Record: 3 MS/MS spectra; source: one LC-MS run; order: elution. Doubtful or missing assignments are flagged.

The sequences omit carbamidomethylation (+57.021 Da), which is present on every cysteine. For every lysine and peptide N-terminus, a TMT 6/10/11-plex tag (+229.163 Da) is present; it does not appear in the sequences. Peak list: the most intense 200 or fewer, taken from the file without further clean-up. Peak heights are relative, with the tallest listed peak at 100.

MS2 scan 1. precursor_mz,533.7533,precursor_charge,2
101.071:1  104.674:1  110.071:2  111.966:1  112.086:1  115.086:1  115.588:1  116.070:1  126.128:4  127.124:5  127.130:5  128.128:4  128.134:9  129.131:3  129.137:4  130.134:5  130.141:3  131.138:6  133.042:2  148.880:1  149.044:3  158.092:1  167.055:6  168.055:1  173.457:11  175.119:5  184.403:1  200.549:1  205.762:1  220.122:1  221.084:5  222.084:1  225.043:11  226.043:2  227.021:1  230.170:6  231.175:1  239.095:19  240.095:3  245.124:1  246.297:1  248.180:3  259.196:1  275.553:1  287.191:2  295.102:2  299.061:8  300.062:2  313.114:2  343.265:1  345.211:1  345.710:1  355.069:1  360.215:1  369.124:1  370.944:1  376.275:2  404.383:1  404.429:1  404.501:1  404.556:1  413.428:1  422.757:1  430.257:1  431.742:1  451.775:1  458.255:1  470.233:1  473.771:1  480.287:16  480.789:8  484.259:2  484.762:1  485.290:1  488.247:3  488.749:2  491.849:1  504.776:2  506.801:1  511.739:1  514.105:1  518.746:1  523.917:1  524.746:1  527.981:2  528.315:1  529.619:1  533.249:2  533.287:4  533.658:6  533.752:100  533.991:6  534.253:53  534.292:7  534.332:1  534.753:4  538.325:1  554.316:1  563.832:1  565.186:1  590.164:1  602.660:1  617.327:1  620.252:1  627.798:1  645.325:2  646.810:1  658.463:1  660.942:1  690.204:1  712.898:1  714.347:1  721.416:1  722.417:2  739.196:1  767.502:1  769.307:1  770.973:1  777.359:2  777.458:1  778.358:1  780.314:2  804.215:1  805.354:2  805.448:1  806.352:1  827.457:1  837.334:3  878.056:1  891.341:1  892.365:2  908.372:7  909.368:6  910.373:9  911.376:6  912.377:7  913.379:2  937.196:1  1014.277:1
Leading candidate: GPTCCSR
Conf.: tentative
Fragment ions:
175.119  y1
780.314  y6
287.191  b1
485.290  b3
645.325  b4
805.354  b5
158.092  y1-NH3
245.124  y2-NH3
565.186  y4-NH3
259.196  a1
617.327  a4
777.359  a5
524.746  prec-H2O++
533.752  prec++
112.086  imm(R-NH3)
133.042  imm(C(cam))
230.170  intact tag
126.128  reporter ion
127.124  reporter ion
127.130  reporter ion
128.128  reporter ion
128.134  reporter ion
129.131  reporter ion
129.137  reporter ion
130.134  reporter ion
130.141  reporter ion
131.138  reporter ion
231.175  intact tag isotope
534.253  prec++ isotope
534.753  prec++ 2nd isotope
778.358  a5 isotope
806.352  b5 isotope

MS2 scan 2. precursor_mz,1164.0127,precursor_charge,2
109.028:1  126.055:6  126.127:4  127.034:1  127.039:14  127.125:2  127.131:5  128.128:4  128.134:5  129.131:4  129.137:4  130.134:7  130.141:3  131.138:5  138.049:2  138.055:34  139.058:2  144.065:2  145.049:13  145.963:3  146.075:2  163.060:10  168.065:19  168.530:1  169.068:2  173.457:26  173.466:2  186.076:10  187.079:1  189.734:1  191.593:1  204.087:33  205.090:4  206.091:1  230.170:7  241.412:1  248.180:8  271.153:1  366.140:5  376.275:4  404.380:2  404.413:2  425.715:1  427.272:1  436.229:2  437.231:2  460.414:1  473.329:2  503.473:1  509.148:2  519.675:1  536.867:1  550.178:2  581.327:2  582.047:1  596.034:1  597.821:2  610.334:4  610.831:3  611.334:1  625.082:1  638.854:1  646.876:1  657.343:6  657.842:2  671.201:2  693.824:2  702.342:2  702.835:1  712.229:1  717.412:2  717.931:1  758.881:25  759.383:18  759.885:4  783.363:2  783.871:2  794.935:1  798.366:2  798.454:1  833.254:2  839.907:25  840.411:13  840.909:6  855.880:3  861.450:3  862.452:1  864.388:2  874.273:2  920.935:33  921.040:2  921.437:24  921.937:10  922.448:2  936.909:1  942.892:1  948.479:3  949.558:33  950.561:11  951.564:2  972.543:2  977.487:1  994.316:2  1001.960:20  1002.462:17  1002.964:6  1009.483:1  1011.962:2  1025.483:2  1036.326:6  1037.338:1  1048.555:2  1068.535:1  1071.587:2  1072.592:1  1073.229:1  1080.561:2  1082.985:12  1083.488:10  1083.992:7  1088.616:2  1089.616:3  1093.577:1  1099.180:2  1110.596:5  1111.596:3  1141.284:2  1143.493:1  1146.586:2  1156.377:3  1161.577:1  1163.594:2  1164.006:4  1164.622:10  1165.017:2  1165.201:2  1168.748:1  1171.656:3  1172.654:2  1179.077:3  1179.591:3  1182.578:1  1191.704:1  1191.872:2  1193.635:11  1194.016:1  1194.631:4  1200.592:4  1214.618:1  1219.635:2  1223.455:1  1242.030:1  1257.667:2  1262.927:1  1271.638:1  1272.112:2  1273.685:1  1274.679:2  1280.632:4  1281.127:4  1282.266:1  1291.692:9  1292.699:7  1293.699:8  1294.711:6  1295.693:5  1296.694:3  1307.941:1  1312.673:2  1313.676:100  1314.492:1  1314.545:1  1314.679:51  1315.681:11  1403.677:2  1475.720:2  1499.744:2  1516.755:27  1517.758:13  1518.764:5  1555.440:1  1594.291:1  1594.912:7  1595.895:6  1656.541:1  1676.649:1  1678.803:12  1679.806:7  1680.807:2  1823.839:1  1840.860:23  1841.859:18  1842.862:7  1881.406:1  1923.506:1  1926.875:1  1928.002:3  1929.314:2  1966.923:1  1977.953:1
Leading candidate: no confident match

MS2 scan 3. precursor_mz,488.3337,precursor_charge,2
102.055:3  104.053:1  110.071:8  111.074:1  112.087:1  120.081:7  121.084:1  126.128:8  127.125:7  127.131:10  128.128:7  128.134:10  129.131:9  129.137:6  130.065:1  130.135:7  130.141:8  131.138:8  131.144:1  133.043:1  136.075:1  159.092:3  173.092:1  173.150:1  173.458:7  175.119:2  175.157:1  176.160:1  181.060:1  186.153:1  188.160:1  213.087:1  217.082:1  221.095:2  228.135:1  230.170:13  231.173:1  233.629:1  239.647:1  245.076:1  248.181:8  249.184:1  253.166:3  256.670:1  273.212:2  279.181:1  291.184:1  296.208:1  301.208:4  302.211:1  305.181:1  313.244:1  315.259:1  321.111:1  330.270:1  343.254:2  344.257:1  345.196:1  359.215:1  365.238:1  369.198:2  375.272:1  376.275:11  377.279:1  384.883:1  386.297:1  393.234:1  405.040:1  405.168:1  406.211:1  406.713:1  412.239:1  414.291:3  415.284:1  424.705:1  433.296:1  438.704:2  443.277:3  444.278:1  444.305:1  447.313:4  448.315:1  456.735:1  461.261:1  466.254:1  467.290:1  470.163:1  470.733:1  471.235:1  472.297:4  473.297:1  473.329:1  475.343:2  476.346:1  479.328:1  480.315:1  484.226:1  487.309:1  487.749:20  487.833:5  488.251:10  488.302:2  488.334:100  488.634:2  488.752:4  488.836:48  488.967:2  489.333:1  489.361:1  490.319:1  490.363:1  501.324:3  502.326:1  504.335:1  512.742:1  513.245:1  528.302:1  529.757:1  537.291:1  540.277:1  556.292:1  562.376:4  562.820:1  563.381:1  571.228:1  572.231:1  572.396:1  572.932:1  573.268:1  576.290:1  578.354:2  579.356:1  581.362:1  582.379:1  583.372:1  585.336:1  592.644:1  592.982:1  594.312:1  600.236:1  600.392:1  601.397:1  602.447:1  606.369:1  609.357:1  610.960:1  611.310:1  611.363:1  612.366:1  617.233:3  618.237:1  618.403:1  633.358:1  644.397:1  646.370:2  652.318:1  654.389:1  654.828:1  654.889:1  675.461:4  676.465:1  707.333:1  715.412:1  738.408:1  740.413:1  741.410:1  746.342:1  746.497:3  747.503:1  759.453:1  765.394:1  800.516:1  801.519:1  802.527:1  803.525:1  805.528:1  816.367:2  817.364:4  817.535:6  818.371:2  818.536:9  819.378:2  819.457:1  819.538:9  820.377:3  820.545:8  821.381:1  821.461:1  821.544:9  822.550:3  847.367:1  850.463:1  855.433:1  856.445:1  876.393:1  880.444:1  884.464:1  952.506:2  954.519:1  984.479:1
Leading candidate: unidentified

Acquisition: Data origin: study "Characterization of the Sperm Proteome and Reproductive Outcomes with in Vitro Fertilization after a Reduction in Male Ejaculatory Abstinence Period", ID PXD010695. organism=Homo sapiens. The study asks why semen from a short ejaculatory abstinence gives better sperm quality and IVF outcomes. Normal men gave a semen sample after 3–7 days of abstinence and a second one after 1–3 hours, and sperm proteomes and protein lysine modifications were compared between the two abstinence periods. Recorded for this sample: material: sperm from semen; clinical group: normal. The digestion used trypsin. The instrument was Orbitrap Fusion, and the fragmentation method was HCD.